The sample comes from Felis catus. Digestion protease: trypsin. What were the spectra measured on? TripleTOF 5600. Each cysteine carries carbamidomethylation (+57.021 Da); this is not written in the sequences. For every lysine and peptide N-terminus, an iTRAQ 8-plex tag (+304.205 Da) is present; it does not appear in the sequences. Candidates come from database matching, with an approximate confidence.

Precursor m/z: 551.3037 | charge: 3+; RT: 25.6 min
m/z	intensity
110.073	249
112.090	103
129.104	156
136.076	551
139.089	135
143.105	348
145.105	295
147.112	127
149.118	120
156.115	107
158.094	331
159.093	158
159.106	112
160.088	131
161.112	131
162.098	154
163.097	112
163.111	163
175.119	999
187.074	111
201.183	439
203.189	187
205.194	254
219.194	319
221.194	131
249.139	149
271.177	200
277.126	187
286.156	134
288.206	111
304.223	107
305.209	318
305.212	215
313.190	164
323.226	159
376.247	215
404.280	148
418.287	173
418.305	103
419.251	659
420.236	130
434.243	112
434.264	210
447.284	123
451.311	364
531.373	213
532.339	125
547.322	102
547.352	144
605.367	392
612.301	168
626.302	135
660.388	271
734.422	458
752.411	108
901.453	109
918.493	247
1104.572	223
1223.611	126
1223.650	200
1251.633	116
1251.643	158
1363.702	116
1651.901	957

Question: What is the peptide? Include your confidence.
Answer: NIRDDEGFIIR
Confidence: 99%

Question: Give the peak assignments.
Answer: 175.119: y1; 1651.901: p; 419.251: b1; 734.422: y6; 605.367: y5; 158.094: y1-NH3; 918.493: b5; 1104.572: b7; 305.212: whole tag; 271.177: y2-NH3; 532.339: b2; 1251.633: b8; 288.206: y2; 901.453: b5-NH3

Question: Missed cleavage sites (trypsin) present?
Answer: Total missed: 1 (after R3).